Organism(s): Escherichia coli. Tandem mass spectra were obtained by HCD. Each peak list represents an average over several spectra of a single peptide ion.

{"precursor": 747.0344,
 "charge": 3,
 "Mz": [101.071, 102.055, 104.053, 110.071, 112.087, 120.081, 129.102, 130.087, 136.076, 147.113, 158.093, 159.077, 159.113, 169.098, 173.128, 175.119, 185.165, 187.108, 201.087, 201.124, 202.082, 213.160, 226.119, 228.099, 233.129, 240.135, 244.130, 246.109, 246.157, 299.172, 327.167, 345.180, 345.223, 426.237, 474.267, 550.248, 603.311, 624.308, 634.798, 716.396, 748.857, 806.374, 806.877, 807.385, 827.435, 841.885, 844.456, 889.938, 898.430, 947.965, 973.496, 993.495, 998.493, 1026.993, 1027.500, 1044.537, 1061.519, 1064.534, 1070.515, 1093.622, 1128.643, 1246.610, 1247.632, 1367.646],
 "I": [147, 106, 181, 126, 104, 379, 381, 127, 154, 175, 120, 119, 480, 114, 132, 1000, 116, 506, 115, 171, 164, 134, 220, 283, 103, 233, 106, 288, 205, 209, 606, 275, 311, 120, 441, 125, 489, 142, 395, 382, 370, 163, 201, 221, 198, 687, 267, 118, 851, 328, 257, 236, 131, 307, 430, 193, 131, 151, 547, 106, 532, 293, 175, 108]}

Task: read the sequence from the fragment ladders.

The neutral mass is 2238.081 Da for the 3+ precursor at m/z 747.0344.

The y series is read from the C-terminus and starts from water plus a proton (19.018):
y1 175.119: +156.101 = R
y2 246.157: +71.038 = A
y3 345.223: +99.066 = V
y4 474.267: +129.044 = E
y5 603.311: +129.044 = E
y6 716.396: +113.085 = L/I
y7 844.456: +128.060 = Q
y8 973.496: +129.040 = E
y9 1044.537: +71.041 = A
y11 1246.610: +202.073 = a gap that fits A + M, or C + V, or D + S (order open)
Whole peptide (MH+) minus the last y ion: 992.48 = a gap that this step does not resolve

b series | from N-terminus | start H+ (1.007):
b2 187.108: +186.101 = a gap that fits S + V (order open)
b3 244.130: +57.022 = G
b4 345.180: +101.050 = T
b? 993.495: +648.315 = a gap that this step does not resolve
b? 1064.534: +71.039 = A

Across the two ladders, b 1064.534 to the complement of y 1044.537: 131.02 = M

From these steps alone: (186.101 Da)GT(648.315 Da)AMAEQLEEVAR. L stands for leucine or isoleucine, which have the same mass.

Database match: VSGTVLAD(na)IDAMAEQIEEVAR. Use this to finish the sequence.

VS accounts for the 186.101 gap (calc. 186.100).
VLAD(na)ID accounts for the 648.315 gap (calc. 648.309).
The peptide's calculated mass is 2238.081 Da.

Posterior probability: 99%
Explained peaks: 101.071 (immonium Q), 102.055 (immonium E), 104.053 (immonium M), 112.087 (immonium R-NH3), 158.093 (y1-NH3), 159.077 (int(GT)), 159.113 (a2), 169.098 (b2-H2O), 173.128 (int(TV-CO)), 175.119 (y1), 185.165 (int(VL-CO)), 187.108 (b2), 201.087 (int(AE)), 201.124 (int(TV)), 213.160 (int(VL)), 226.119 (b3-H2O), 228.099 (int(SGT-H2O)), 244.130 (b3), 246.109 (int(SGT)), 246.157 (y2), 327.167 (b4-H2O), 345.180 (b4), 345.223 (y3), 426.237 (b5-H2O), 474.267 (y4), 603.311 (y5), 716.396 (y6), 806.374 (y14²⁺), 806.877 (y14²⁺ iso1), 807.385 (y14²⁺ iso2), 827.435 (y7-NH3), 841.885 (y15²⁺), 844.456 (y7), 898.430 (y16²⁺), 947.965 (y17²⁺), 973.496 (y8), 993.495 (b10), 998.493 (y18²⁺), 1026.993 (y19²⁺), 1027.500 (y9-NH3), 1044.537 (y9), 1061.519 (y20-H2O²⁺), 1064.534 (b11), 1070.515 (y20²⁺), 1246.610 (y11), 1247.632 (y11 iso1)